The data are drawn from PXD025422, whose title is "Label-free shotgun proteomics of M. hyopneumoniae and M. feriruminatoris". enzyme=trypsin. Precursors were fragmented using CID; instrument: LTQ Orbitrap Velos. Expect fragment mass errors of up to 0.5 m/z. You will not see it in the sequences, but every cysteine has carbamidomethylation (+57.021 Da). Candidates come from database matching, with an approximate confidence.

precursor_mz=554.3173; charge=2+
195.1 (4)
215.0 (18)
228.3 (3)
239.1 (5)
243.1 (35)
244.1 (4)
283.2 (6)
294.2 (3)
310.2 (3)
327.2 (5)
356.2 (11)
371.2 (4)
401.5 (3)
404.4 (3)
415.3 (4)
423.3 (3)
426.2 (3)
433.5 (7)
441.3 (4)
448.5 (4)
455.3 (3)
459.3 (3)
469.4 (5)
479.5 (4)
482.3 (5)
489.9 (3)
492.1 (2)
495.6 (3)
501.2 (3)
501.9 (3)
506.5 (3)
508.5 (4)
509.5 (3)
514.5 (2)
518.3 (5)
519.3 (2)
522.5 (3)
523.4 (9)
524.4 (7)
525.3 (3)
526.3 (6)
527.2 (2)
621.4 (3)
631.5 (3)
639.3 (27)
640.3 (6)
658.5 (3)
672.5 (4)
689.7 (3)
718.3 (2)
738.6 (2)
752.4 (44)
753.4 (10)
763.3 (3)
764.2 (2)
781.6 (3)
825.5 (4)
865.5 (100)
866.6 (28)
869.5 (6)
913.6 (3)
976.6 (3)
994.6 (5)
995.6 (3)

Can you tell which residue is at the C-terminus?
Lysine, K.

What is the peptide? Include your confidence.
LEILDTLYK
Match probability: 99%
Close rivals: none in contention

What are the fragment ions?
y2 310.2, y3 423.3, y5 639.3, y6 752.4, y7 865.5, y8 994.6, b2 243.1, b3 356.2, b4 469.4, y8-H2O 976.6, a2 215.0, y5 M+1 640.3, y6 M+1 753.4, y7 M+1 866.6, y8 M+1 995.6

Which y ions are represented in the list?
y2, y3, y5, y6, y7 and y8.